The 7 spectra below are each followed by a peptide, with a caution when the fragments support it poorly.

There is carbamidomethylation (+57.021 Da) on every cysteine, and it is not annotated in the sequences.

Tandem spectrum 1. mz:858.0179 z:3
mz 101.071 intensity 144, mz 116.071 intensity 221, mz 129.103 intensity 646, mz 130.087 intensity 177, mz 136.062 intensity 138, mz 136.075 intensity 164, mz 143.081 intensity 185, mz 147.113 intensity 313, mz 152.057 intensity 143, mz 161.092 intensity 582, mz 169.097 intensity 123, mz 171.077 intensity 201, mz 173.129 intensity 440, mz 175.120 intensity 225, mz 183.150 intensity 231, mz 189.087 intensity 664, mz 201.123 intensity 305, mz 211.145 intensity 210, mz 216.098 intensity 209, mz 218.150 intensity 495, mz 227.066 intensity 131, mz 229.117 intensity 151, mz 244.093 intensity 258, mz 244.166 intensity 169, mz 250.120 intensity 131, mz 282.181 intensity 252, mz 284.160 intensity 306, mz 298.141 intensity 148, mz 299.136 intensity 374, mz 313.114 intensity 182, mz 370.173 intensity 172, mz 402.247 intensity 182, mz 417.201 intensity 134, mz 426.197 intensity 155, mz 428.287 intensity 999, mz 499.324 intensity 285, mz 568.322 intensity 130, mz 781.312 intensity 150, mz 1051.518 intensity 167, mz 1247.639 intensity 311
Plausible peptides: not identified

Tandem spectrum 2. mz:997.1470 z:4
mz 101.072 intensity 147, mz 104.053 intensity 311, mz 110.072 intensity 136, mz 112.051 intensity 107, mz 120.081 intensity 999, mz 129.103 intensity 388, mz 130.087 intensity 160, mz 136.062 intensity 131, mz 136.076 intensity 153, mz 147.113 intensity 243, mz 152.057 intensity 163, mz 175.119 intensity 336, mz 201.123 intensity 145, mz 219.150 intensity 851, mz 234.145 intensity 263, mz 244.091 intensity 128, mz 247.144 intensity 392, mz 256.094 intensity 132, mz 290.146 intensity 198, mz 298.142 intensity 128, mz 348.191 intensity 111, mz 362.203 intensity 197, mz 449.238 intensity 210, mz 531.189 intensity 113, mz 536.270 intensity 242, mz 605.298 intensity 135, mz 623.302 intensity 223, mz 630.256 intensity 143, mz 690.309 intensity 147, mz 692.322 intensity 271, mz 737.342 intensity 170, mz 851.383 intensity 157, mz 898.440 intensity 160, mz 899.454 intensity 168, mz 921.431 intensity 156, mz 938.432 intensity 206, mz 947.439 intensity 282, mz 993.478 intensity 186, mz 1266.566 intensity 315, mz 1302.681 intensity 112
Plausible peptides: unknown

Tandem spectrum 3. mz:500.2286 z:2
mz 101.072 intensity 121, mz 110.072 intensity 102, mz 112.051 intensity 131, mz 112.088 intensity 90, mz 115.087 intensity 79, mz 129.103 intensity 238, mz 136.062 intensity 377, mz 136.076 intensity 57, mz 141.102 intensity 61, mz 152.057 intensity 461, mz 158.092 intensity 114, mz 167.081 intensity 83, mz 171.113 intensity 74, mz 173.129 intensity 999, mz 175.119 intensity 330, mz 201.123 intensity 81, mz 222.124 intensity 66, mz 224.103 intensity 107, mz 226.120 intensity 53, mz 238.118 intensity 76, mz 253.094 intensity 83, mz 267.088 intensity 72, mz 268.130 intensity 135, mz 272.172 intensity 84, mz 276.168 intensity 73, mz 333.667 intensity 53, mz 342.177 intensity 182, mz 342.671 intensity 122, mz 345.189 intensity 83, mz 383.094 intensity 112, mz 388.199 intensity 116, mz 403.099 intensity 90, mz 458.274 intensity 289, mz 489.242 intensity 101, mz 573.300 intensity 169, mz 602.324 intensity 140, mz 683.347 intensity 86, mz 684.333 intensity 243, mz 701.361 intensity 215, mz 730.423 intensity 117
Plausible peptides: {"SIQDLS(ph)TR": "95%", "SIQDLST(ph)R": "5%"}
These differ only in where the modification sits.
Assigned peaks (best match):
175.119	y_1
276.168	y_2
201.123	b_2
158.092	y_1-NH3
345.189	y_3-H3PO4
458.274	y_4-H3PO4
573.300	y_5-H3PO4
701.361	y_6-H3PO4
173.129	a_2
101.072	immonium Q
112.088	immonium R-NH3

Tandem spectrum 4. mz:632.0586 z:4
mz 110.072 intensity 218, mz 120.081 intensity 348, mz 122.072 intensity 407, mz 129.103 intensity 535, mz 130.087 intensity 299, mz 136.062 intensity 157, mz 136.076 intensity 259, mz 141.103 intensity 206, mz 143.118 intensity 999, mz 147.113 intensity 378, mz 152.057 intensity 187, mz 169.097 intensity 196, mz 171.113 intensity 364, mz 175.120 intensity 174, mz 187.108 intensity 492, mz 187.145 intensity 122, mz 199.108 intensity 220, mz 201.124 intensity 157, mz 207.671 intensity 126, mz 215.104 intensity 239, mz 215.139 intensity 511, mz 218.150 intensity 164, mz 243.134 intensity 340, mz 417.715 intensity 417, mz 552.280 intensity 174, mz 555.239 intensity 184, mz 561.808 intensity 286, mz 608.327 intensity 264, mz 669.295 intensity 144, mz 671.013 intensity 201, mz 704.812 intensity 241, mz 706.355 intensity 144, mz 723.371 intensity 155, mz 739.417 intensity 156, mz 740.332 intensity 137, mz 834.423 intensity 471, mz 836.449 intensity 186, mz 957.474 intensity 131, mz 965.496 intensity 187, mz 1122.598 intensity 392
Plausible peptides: unassigned

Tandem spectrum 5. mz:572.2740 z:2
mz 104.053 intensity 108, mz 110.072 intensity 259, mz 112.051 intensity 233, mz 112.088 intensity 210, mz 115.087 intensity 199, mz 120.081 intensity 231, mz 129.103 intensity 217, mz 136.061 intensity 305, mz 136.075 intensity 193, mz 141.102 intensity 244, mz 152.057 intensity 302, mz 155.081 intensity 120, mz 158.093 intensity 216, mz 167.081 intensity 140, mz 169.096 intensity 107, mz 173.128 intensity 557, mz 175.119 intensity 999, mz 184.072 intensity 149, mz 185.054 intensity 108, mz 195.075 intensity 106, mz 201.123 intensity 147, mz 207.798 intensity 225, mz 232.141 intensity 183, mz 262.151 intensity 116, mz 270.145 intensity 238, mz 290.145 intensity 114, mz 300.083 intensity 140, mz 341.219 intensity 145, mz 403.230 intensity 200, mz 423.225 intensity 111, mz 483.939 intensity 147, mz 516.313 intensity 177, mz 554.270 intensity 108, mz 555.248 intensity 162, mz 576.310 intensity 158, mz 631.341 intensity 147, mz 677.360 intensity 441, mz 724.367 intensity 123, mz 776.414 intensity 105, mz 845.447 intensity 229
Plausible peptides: {"SLS(ph)VTSQVSR": "99%"}
Assigned peaks:
175.119	y_1
262.151	y_2
576.310	y_5
677.360	y_6
201.123	b_2
158.093	y_1-NH3
845.447	y_8-H3PO4
423.225	y_8-H3PO4^2+
270.145	b_3-H3PO4
173.128	a_2
112.088	immonium R-NH3

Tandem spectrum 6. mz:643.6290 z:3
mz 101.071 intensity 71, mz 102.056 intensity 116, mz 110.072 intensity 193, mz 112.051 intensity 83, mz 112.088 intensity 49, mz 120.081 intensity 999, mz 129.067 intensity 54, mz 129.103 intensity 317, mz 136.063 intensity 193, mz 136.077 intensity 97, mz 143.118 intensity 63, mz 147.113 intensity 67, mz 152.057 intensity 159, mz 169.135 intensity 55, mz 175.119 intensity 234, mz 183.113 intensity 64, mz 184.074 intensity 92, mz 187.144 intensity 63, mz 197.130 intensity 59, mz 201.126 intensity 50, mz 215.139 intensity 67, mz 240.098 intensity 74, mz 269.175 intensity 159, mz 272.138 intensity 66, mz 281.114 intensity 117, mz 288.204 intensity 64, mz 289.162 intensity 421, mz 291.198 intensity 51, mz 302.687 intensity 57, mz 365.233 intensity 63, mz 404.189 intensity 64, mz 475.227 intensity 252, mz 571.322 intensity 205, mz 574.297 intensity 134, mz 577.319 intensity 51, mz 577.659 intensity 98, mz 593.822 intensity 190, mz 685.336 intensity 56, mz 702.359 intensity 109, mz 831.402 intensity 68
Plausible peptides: {"LTLNGFS(ph)DGLEQVADNR": "90%", "LT(ph)LNGFSDGLEQVADNR": "5%"}
These differ only in where the modification sits.
Assigned peaks (best match):
175.119	y_1
289.162	y_2
404.189	y_3
475.227	y_4
574.297	y_5
702.359	y_6
831.402	y_7
215.139	b_2
272.138	y_2-NH3
685.336	y_6-NH3
197.130	b_2-H2O
187.144	a_2
101.071	immonium Q
102.056	immonium E
112.088	immonium R-NH3
120.081	immonium F

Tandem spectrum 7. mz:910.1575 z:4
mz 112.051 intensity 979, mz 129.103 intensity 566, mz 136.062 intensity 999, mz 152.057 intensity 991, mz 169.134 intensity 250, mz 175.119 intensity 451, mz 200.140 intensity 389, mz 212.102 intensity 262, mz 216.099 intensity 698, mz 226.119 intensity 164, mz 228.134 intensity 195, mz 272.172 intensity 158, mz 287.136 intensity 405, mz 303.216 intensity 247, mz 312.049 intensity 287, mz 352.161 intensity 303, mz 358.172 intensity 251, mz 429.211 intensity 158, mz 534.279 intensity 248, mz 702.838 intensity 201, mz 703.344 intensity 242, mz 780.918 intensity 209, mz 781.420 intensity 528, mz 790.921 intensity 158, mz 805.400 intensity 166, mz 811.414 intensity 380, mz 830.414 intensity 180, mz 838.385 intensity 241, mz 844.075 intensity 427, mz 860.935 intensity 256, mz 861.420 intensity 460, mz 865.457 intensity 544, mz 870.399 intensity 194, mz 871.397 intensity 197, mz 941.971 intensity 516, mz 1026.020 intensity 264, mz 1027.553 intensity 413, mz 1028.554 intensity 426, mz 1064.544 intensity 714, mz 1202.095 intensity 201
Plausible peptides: not identified

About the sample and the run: The sample is from Neurospora crassa. Run on Q Exactive.